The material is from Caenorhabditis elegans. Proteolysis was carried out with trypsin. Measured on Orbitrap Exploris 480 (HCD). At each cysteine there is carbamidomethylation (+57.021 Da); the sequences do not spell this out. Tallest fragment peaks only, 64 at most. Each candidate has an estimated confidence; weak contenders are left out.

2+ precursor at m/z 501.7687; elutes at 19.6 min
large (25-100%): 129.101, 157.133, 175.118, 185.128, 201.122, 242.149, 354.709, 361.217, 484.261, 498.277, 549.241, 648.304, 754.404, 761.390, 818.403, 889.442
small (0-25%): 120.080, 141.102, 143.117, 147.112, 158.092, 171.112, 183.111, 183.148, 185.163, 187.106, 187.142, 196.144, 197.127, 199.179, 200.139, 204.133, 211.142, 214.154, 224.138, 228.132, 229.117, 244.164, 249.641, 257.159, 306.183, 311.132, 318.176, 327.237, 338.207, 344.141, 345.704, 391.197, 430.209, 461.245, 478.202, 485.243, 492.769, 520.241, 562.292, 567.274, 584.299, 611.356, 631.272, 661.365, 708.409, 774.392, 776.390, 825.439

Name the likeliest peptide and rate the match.
LAGLQEM(+15.99)PK
Certainty: 99%

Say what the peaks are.
y1-H2O = 129.101 | y1 = 147.112 | a2 = 157.133 | b2 = 185.128 | a3 = 214.154 | b3-H2O = 224.138 | b3 = 242.149 | y2 = 244.164 | y3 = 391.197 | y4 = 520.241 | y5-CH4SO = 584.299 | y5-NH3 = 631.272 | y5 = 648.304 | y7-CH4SO = 754.404 | y6 = 761.390 | y7 = 818.403 | y8-CH4SO = 825.439 | y8 = 889.442